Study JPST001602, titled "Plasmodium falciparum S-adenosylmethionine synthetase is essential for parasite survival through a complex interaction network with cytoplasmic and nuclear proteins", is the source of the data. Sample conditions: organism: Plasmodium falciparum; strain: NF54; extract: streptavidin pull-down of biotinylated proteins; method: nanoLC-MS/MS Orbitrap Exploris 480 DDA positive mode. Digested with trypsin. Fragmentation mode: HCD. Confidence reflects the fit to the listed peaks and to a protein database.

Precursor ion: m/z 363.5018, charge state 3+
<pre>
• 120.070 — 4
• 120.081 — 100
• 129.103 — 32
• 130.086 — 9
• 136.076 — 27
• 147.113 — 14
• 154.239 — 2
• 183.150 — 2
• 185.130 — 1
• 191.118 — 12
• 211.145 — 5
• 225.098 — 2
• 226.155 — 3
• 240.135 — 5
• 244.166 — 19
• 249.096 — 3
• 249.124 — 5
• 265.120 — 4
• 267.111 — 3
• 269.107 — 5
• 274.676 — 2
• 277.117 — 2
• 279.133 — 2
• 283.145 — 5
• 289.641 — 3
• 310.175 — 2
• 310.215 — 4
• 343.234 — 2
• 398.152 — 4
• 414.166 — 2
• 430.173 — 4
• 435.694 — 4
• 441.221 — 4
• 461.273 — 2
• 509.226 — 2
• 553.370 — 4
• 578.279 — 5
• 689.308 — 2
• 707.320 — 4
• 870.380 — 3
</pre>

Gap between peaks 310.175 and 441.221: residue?
Delta = 131.046; match: methionine (M) (residue mass 131.040).

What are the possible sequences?
AFYEHMYK
Chance of being right: 0.99

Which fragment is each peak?
147.113 = y1, 310.175 = y2, 441.221 = y3, 578.279 = y4, 289.641 = y4^2+, 707.320 = y5, 870.380 = y6, 435.694 = y6^2+, 509.226 = y7^2+, 129.103 = y1-H2O, 130.086 = y1-NH3, 689.308 = y5-H2O, 191.118 = a2, 249.096 = int EH-H2O, 267.111 = int EH, 269.107 = int HM, 398.152 = int EHM, 430.173 = int YEH, 120.081 = imm(F), 136.076 = imm(Y)

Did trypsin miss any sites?
There are none.

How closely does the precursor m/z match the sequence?
Compared with the calculated m/z (363.5005), the error amounts to +3.5 ppm.